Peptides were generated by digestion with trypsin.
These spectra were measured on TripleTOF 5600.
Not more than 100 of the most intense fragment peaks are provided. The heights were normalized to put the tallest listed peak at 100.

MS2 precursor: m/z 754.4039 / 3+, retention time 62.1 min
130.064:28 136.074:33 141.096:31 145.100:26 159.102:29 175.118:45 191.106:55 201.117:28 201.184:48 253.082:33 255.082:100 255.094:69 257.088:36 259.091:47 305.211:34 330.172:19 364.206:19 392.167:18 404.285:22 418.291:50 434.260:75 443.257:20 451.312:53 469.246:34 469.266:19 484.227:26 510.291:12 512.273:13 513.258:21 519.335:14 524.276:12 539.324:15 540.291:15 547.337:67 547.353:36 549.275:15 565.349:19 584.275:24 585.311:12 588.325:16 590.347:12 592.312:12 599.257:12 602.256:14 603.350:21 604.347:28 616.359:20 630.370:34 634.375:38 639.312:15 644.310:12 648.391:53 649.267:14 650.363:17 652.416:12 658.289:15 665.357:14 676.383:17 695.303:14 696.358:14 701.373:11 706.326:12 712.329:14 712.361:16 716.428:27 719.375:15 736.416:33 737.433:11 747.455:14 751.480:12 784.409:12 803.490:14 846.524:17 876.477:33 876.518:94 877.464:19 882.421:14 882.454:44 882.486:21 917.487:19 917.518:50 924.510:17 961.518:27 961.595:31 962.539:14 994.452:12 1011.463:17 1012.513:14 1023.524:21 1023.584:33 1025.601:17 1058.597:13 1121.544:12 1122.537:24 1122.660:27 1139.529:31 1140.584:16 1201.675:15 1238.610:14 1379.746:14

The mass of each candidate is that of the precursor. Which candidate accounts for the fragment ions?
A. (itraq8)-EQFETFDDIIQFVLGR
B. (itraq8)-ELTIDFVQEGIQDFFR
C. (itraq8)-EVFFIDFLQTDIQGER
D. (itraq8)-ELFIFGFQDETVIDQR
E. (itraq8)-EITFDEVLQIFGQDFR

B, peptide (itraq8)-ELTIDFVQEGIQDFFR. Count of matched b and y ions: 3 for A, 12 for B, 2 for C, 3 for D and 6 for E.

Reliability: 0.90
Ion assignments:
- y1, 175.118
- tag ion, 305.211
- b1, 434.260
- y3, 469.246
- a2, 519.335
- b2, 547.337
- y4, 584.275
- b3-18, 630.370
- b3, 648.391
- y5-17, 695.303
- y5, 712.329
- y7, 882.454
- y8-17, 994.452
- b6, 1023.584
- y9-18, 1121.544
- y9-17, 1122.537
- y9, 1139.529
- y10, 1238.610
- b9, 1379.746